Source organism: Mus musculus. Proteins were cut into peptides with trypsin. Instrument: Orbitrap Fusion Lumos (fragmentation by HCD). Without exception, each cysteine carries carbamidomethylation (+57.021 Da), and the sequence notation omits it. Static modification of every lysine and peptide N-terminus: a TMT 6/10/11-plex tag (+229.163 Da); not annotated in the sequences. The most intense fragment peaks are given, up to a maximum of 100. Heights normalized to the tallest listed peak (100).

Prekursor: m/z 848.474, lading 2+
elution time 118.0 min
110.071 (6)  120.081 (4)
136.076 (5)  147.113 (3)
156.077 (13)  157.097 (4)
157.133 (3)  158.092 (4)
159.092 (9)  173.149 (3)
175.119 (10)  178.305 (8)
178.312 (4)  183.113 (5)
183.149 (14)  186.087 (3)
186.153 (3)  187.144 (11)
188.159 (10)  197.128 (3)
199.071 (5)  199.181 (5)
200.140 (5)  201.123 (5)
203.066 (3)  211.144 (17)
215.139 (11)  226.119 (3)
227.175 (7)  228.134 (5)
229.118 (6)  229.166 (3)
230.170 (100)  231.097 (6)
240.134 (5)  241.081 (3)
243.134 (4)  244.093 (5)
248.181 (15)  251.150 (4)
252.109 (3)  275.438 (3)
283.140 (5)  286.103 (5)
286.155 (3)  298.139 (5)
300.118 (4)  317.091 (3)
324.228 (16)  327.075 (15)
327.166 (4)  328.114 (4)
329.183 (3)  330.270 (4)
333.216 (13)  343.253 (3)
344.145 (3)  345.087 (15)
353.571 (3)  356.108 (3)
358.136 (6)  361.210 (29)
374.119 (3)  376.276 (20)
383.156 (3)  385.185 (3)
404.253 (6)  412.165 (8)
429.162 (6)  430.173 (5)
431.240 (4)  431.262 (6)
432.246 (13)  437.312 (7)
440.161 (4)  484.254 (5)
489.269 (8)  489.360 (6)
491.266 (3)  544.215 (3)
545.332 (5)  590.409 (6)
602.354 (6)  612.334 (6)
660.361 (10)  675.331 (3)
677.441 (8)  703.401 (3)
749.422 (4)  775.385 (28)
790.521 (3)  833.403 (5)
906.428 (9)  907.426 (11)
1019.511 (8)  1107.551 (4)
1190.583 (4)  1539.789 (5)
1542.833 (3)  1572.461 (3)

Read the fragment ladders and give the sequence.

Precursor neutral mass is 1694.933 Da (m/z 848.474, charge state 2+).

We read the y series from the C-terminus, starting from water plus a proton (19.018):
y1 376.276: +357.258 = K(+229.16)
y2 489.360: +113.084 = L/I
y3 590.409: +101.049 = T
y4 677.441: +87.032 = S
y5 790.521: +113.080 = L/I
Delta mass, final y ion to intact peptide (MH+): 905.42 = an open gap

b series (read from the N-terminus; start 1.007, a proton):
b1 361.210: +360.203 = M with the terminal +229.16
b2 432.246: +71.036 = A
b3 545.332: +113.086 = L/I
b4 660.361: +115.029 = D
b5 775.385: +115.024 = D
b6 906.428: +131.043 = M
b7 1019.511: +113.083 = L/I

For the matched peptide, MALDDMISTLK, the calculated mass is 1694.935 Da. Caveat: nothing in these steps tells L from I.

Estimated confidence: 0.99
Annotation: cleaved tag = 230.170, a1 = 333.216, int(LDD) = 344.145, b1 = 361.210, y1 = 376.276, a2 = 404.253, b2 = 432.246, y2 = 489.360, b3 = 545.332, y3 = 590.409, b4 = 660.361, y4 = 677.441, b5 = 775.385, y5 = 790.521, b6 = 906.428, b7 = 1019.511